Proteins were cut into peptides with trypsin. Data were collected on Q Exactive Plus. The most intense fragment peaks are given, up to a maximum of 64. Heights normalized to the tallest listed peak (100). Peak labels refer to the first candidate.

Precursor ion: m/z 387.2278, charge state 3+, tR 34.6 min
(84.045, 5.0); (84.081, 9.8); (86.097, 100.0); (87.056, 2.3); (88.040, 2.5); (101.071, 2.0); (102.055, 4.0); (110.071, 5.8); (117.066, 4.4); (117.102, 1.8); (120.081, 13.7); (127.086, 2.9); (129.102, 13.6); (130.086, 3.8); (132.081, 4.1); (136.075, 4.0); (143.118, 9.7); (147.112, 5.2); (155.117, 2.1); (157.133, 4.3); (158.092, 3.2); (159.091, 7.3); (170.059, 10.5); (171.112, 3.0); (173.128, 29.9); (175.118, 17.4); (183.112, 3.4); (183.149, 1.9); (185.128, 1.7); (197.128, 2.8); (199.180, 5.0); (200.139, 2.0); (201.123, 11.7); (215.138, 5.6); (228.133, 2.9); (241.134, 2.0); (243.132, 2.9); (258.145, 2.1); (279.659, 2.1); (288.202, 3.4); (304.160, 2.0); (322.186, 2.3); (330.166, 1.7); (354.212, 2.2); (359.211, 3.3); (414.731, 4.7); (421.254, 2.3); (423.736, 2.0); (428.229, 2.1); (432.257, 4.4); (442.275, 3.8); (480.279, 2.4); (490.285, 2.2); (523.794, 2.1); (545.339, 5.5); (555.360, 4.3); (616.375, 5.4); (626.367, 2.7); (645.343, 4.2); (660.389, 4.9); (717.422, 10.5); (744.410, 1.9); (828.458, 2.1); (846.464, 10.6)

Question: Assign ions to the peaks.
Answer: 86.10 -> Imm-L/I, 173.13 -> a2, 175.12 -> y1, 201.12 -> b2, 846.46 -> y7, 717.42 -> y6, 84.08 -> Imm-K-NH3, 215.14 -> internal LE-CO, 545.34 -> y4, 616.38 -> y5, 84.05 -> Imm-E-H2O, 414.73 -> y7-H2O 2+, 432.26 -> y3, 157.13 -> internal AL-CO, 102.06 -> Imm-E, 183.11 -> b2-H2O, 359.21 -> y6 2+, 158.09 -> y1-NH3, 243.13 -> internal LE, 480.28 -> y8 2+, 828.46 -> y7-H2O, 258.15 -> internal KE, 523.79 -> y9 2+, 304.16 -> y2, 423.74 -> y7 2+, 330.17 -> internal SLE, 185.13 -> internal AL

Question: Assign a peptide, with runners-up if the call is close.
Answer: LSLETALKER, probability 99%

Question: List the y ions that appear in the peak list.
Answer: y1, y2, y3, y4, y5, y6, y7, y8 and y9.

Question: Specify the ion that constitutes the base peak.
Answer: Assignment for m/z 86.097: Imm-L/I, i.e. the immonium ion of leucine or isoleucine.